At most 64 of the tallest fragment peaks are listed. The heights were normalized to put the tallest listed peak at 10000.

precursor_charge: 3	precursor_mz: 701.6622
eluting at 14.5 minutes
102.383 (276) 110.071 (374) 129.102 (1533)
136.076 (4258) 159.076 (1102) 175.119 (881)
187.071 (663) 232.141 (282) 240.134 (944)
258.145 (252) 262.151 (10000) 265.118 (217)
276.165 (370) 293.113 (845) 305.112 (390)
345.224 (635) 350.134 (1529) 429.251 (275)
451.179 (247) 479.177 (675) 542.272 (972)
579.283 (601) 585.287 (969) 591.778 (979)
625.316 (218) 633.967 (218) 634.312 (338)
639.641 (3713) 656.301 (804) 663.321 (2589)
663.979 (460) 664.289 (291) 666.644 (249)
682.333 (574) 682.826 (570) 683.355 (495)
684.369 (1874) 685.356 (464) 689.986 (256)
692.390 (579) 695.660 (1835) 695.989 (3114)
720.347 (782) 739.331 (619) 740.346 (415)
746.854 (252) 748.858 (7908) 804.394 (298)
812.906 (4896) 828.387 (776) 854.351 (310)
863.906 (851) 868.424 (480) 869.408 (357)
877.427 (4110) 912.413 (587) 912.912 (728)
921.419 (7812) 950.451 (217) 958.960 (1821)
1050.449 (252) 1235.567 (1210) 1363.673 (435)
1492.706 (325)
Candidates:
1) DAYEKGKETARDAYQDSR - 99%
Modified residues: none | Formula: C87H135N27O34 | Calculated mass: 2101.9665 Da | Precursor mass error: -0.8 ppm | From protein: Late embryogenesis abundant protein (Amuc_0882, B2UQI0) | Residues: 68-85 | Protein's organism: Akkermansia muciniphila | Precursor neutral mass: 2101.965 Da | Residues the ladder does not order: T9-R11, A13-Q15
Peaks accounted for: 262.151 [y2]; 748.858 [y13++]; 812.906 [y14++]; 136.076 [imm Y]; 877.427 [y15++]; 639.641 [y16+++]; 695.989 [precursor-NH3+++]; 663.321 [y17+++]; 695.660 [precursor-H2O+++]; 958.960 [y16++]; 350.134 [b3]; 159.076 [a2]; 591.778 [y10++]; 585.287 [y15+++]; 240.134 [int EK-H2O]; 175.119 [y1]; 863.906 [b15++]; 293.113 [int YE]; 656.301 [y11++]; 720.347 [y12++]; 912.912 [b16-NH3++]; 479.177 [b4]; 187.071 [b2]; 739.331 [y6]; 912.413 [b16-H2O++]; 682.826 [b12++]; 868.424 [y15-H2O++]; 740.346 [y13-NH3++]; 804.394 [y14-NH3++]; 664.289 [b6]; 258.145 [int EK]; 451.179 [a4]; 625.316 [b11++]; 265.118 [int YE-CO]; 950.451 [y16-NH3++]

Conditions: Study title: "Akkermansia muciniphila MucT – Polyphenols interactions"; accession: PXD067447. This one is from Akkermansia muciniphila ATCC BAA-835. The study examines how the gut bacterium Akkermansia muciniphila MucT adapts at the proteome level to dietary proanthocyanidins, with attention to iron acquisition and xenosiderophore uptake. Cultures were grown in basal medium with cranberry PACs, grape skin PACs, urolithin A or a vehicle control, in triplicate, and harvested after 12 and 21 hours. Sample conditions: strain: MucT (ATCC BAA-835); material: cells; medium: basal medium; treatment: vehicle control; time: 21 h. Proteolysis: trypsin. Data were collected with HCD fragmentation on Orbitrap Exploris 480.